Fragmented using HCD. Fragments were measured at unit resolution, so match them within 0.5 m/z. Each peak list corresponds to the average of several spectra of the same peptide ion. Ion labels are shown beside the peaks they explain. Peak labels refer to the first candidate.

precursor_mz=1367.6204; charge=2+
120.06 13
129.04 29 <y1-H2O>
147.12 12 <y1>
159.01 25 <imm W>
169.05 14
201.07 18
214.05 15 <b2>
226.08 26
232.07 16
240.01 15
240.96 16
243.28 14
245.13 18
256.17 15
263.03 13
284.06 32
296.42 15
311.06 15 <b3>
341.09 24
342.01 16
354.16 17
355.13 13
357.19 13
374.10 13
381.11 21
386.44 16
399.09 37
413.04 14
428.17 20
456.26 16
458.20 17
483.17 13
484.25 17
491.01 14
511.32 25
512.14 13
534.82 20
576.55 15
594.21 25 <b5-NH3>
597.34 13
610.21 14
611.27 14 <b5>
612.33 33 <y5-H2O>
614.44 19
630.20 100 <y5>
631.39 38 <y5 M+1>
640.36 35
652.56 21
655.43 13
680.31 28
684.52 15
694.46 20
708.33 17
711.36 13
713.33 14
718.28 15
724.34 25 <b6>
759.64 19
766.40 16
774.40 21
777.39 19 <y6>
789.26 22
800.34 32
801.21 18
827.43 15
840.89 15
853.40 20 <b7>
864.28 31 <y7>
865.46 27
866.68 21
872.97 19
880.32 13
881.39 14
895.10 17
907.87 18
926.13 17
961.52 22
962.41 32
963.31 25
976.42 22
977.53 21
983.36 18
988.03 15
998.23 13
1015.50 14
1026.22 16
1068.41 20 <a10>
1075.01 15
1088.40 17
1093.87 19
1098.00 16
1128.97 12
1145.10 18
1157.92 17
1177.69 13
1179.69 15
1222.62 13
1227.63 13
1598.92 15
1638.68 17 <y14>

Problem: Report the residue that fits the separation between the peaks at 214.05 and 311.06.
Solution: The gap amounts to 97.01; the matching residue is proline (P) at residue mass 97.05.

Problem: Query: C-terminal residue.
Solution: The residue is lysine (K).

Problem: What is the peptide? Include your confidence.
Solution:
- VNPWNIEATAEAM(+15.99)NEAISM(+15.99)PEQEK - near certain, 99%

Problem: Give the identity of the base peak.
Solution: m/z: 630.20 | Ion: y5 | Description: the last 5 residues (PEQEK), charge 1+

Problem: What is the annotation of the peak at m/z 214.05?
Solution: The ion at m/z 214.05 is b2, corresponding to the first 2 residues (VN), charge 1+.